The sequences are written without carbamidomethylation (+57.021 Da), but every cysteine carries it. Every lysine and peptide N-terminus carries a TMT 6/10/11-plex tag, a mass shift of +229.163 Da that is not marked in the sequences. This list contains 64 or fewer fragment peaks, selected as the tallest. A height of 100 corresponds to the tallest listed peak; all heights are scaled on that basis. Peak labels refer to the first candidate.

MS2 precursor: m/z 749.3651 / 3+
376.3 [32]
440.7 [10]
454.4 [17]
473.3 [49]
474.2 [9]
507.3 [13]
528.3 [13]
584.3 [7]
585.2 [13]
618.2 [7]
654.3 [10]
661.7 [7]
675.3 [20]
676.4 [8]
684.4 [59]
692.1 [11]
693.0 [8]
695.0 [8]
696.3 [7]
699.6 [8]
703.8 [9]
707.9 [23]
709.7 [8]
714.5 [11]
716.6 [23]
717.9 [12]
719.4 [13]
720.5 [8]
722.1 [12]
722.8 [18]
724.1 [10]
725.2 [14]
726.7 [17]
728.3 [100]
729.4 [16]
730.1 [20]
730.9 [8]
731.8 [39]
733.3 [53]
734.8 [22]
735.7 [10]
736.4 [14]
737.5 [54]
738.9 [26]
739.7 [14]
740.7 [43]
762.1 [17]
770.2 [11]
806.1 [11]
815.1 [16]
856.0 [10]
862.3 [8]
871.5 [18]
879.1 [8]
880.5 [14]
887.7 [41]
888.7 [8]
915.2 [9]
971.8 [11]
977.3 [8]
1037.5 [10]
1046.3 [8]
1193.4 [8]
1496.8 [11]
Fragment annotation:
- 618.2: y5
- 738.9: y12^2+
- 887.7: y15^2+
- 473.3: b2
- 454.4: b6^2+
- 585.2: b8^2+
- 707.9: b10^2+
- 815.1: b12^2+
- 871.5: b13^2+
- 1046.3: b16^2+
- 806.1: b12-H2O^2+
- 862.3: b13-H2O^2+
Call: QDPLSHFNMDTLLM[Oxidation]TTH
Reliability: firm, 99%
PTMs: oxidation on M14
Chemical formula: C94[13C]4H153N24[15N]O31S2
Error: +1.1 ppm
Share of listed intensity explained: 21%
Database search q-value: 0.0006
Taxon: Mus musculus
Precursor neutral mass: 2245.073 Da
Peptide ends: one end was not made by the enzyme

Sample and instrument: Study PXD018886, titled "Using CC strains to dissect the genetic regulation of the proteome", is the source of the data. The sample comes from Mus musculus. The sample: material: liver; strain: Collaborative Cross inbred strains (mixed); mixed: 10 Collaborative Cross mice of both sexes plus pooled reference channel. The digest was prepared with trypsin. Fragmentation was carried out by CID, with Orbitrap Fusion Lumos as the instrument. Low-resolution MS/MS; allow 0.5 m/z on fragment masses.